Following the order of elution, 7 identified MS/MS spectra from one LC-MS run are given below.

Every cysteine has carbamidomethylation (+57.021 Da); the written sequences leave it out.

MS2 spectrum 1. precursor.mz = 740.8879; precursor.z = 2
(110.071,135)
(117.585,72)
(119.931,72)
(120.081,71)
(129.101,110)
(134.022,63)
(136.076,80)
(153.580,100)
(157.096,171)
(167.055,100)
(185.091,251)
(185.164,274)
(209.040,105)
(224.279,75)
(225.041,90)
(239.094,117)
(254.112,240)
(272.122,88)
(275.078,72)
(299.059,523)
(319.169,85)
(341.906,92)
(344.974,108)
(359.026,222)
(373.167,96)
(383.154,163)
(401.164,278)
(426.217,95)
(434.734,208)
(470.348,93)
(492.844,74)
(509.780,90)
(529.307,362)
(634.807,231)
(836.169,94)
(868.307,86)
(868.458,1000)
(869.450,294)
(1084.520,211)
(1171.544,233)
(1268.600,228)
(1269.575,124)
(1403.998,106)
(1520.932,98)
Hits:
* VLPSSEPNQPLSGR | 90%
Calculated mass: 1479.7682 Da
Precursor error: -4.7 ppm
Peak assignments: 319.169 = y3 +SGR, 529.307 = y5 +PL, 868.458 = y8 +PNQ, 434.734 = y8^2+, 1084.520 = y10 +SE, 1171.544 = y11 +S, 1268.600 = y12 +P, 634.807 = y12^2+, 426.217 = y8-17^2+, 185.164 = a2, 254.112 = internal PSS-18, 272.122 = internal PSS, 401.164 = internal PSSE

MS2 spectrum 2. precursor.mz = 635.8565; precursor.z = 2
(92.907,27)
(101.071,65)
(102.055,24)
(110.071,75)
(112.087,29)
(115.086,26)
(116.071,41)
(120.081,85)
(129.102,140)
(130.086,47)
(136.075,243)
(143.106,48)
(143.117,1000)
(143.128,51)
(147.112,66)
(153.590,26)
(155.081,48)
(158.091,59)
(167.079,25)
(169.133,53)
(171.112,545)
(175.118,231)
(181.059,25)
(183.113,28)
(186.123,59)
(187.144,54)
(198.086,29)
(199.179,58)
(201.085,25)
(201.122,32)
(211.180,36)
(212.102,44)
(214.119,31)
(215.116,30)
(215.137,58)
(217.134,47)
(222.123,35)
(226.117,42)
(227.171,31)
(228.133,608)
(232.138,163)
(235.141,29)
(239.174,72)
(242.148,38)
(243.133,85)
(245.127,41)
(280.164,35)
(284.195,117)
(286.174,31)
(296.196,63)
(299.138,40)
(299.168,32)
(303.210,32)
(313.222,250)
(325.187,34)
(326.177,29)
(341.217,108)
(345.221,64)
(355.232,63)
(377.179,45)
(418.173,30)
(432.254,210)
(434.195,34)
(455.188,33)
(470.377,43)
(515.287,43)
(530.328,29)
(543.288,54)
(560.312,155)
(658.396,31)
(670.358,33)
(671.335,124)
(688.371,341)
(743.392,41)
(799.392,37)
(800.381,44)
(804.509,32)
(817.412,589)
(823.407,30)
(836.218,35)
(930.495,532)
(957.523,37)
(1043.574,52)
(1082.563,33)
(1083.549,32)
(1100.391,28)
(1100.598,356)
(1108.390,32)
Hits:
* AVGLLEQQSLGR | 99%
Calculated mass: 1269.7041 Da
Precursor error: -4.4 ppm
Peak assignments: 175.118 = y1 +R, 232.138 = y2 +G, 345.221 = y3 +L, 432.254 = y4 +S, 560.312 = y5 +Q, 688.371 = y6 +Q, 817.412 = y7 +E, 930.495 = y8 +L, 1043.574 = y9 +L, 1100.598 = y10 +G, 171.112 = b2 +AV, 228.133 = b3 +G, 341.217 = b4 +L, 158.091 = y1-17, 543.288 = y5-17, 670.358 = y6-18, 800.381 = y7-17, 143.117 = a2, 313.222 = a4, 183.113 = internal SL-18, 201.122 = internal SL, 215.137 = internal LE-28, 243.133 = internal LE, 284.195 = internal GLL, 101.071 = imm Q, 102.055 = imm E, 112.087 = imm R-17

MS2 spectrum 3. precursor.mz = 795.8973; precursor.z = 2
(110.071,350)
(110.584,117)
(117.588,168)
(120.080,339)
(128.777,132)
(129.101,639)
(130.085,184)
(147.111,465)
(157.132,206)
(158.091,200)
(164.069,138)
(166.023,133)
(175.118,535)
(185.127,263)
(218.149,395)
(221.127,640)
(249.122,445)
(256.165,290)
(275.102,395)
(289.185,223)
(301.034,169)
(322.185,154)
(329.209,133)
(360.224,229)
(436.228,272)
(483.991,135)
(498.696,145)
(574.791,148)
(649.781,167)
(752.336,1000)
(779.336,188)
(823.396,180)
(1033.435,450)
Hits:
* TFFDAHGEQVVAAAK | 90%
Calculated mass: 1589.7838 Da
Precursor error: -2.4 ppm
Peak assignments: 147.111 = y1 +K, 218.149 = y2 +A, 289.185 = y3 +A, 360.224 = y4 +A, 249.122 = b2 +TF, 1033.435 = b9, 129.101 = y1-18, 130.085 = y1-17, 221.127 = a2, 110.071 = imm H, 120.080 = imm F

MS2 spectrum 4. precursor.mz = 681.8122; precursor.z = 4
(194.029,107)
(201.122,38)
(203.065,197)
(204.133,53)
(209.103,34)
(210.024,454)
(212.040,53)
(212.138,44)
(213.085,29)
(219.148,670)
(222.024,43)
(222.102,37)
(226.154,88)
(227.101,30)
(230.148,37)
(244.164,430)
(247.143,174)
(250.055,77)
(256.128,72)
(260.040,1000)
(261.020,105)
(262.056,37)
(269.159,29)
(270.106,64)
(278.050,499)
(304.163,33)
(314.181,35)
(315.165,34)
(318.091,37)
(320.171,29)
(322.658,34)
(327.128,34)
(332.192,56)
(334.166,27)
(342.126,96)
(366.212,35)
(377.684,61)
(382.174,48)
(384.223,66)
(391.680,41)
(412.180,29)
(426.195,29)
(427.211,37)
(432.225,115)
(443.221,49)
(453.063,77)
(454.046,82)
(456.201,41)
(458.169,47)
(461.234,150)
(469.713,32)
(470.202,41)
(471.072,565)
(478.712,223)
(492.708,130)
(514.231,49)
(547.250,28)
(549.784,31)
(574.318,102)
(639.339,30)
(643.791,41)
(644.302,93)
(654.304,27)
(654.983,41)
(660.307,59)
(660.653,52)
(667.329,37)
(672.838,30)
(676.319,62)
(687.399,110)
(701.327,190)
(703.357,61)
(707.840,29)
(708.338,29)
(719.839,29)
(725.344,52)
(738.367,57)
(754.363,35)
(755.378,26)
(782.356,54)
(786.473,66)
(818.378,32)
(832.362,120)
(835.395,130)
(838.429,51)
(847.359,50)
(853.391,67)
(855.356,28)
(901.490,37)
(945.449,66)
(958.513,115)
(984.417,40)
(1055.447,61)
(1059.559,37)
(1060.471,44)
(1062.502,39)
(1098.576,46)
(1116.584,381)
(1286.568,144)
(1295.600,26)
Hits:
* SDDGGKTWHAPGTKPEDLMGPDGMPK | 99%
Calculated mass: 2723.2320 Da
Precursor error: -4.5 ppm
Peak assignments: 244.164 = y2 +PK, 432.225 = y4 +GM, 547.250 = y5 +D, 644.302 = y6 +P, 322.658 = y6^2+, 701.327 = y7 +G, 832.362 = y8 +M, 945.449 = y9 +L, 1060.471 = y10 +D, 1286.568 = y12 +PE, 643.791 = y12^2+, 707.840 = y13^2+ +K, 835.395 = y16^2+ +PGT, 203.065 = b2 +SD, 318.091 = b3 +D, 847.359 = b8, 984.417 = b9 +H, 492.708 = b9^2+, 1055.447 = b10 +A, 719.839 = b14^2+, 226.154 = y2-18, 256.128 = internal PGT, 270.106 = internal GPD, 327.128 = internal GPDG, 342.126 = internal PED, 384.223 = internal PGTK, 708.338 = y13^2+ isotope

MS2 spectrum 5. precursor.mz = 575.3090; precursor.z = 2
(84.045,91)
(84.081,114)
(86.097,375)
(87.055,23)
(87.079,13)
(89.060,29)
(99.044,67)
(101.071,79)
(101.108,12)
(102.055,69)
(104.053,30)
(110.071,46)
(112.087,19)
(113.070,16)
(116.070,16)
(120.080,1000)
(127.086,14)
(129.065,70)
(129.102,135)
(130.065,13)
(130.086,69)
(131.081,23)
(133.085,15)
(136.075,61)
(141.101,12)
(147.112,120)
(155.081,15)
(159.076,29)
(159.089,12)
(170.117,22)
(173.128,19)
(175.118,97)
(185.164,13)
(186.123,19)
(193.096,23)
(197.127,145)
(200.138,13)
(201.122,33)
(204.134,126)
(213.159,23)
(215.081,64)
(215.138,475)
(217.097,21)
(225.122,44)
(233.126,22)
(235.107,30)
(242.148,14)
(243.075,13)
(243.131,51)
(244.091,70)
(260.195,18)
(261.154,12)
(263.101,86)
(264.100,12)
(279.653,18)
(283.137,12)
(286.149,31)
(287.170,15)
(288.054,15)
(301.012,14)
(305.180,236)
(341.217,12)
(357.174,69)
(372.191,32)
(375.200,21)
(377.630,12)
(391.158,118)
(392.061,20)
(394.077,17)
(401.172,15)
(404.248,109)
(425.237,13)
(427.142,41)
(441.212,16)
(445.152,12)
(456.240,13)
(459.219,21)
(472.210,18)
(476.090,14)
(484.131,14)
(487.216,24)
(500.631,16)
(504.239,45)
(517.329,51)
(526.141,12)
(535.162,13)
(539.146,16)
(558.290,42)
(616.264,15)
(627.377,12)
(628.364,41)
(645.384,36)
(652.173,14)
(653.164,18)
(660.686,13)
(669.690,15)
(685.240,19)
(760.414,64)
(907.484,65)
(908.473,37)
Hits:
* EIFDQLVTGK | 99%
Calculated mass: 1148.6077 Da
Precursor error: -3.7 ppm
Peak assignments: 147.112 = y1 +K, 204.134 = y2 +G, 305.180 = y3 +T, 404.248 = y4 +V, 517.329 = y5 +L, 645.384 = y6 +Q, 760.414 = y7 +D, 907.484 = y8 +F, 243.131 = b2 +EI, 129.102 = y1-18, 130.086 = y1-17, 186.123 = y2-18, 287.170 = y3-18, 627.377 = y6-18, 628.364 = y6-17, 225.122 = b2-18, 372.191 = b3-18, 487.216 = b4-18, 616.264 = b5-17, 102.055 = a1, 215.138 = a2, 131.081 = internal TG-28, 159.076 = internal TG, 173.128 = internal VT-28, 185.164 = internal LV-28, 201.122 = internal VT, 213.159 = internal LV, 235.107 = internal FD-28, 242.148 = internal QL, 244.091 = internal DQ, 263.101 = internal FD, 341.217 = internal QLV, 357.174 = internal DQL, 391.158 = internal FDQ, 456.240 = internal DQLV, 504.239 = internal IFDQ, 84.045 = imm E-18, 84.081 = imm K-17, 86.097 = imm L/I, 101.071 = imm Q, 101.108 = imm K, 120.080 = imm F

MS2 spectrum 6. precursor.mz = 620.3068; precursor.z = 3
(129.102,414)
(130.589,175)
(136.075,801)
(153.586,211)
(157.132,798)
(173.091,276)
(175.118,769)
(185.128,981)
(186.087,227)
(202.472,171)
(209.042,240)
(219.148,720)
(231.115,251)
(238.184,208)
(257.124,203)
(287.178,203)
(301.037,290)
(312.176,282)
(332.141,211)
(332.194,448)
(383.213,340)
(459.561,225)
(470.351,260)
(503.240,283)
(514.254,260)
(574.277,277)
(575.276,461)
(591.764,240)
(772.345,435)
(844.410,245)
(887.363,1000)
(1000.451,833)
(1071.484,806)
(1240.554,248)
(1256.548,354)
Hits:
* LAFVATGQALDEEMAHR | 99%
Calculated mass: 1857.9043 Da
Precursor error: -3.1 ppm
Peak assignments: 175.118 = y1 +R, 312.176 = y2 +H, 383.213 = y3 +A, 514.254 = y4 +M, 772.345 = y6 +EE, 887.363 = y7 +D, 1000.451 = y8 +L, 1071.484 = y9 +A, 1256.548 = y11 +GQ, 185.128 = b2 +LA, 332.194 = b3 +F, 591.764 = y10-17^2+, 157.132 = a2, 173.091 = internal AT, 186.087 = internal GQ, 257.124 = internal GQA

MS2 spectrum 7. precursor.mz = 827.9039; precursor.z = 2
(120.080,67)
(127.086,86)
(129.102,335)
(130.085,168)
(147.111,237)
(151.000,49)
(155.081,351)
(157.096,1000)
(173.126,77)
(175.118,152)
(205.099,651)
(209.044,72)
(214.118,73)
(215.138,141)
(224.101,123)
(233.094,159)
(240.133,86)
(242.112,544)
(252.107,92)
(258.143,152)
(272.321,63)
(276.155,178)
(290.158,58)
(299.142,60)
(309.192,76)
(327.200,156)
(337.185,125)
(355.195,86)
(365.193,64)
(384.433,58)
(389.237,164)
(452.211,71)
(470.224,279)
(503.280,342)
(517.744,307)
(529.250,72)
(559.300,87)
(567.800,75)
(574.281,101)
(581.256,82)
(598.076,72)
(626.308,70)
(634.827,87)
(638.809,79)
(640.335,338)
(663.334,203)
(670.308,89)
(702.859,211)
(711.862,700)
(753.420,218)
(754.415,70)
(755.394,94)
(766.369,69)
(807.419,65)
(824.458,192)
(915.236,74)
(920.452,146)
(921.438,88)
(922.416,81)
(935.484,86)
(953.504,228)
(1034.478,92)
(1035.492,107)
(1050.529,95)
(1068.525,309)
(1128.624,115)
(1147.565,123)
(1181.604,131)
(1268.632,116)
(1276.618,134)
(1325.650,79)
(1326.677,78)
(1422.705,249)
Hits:
* TMPGSLDEALHNLEK | 99%
Calculated mass: 1653.8032 Da
Precursor error: -6.0 ppm
Peak assignments: 147.111 = y1 +K, 276.155 = y2 +E, 389.237 = y3 +L, 503.280 = y4 +N, 640.335 = y5 +H, 753.420 = y6 +L, 824.458 = y7 +A, 953.504 = y8 +E, 1068.525 = y9 +D, 1181.604 = y10 +L, 1268.632 = y11 +S, 634.827 = y11^2+, 1325.650 = y12 +G, 663.334 = y12^2+, 1422.705 = y13 +P, 711.862 = y13^2+, 233.094 = b2 +TM, 129.102 = y1-18, 130.085 = y1-17, 258.143 = y2-18, 807.419 = y7-17, 935.484 = y8-18, 1050.529 = y9-18, 626.308 = y11-17^2+, 702.859 = y13-18^2+, 205.099 = a2, 127.086 = internal PG-28, 155.081 = internal PG, 224.101 = internal PGS-18, 242.112 = internal PGS, 252.107 = internal HN, 355.195 = internal PGSL, 365.193 = internal LHN, 470.224 = internal PGSLD

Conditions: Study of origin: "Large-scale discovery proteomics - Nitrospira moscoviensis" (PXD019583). The sample originates from Nitrospira moscoviensis. Peptides were generated by digestion with trypsin. Instrument used: Q Exactive.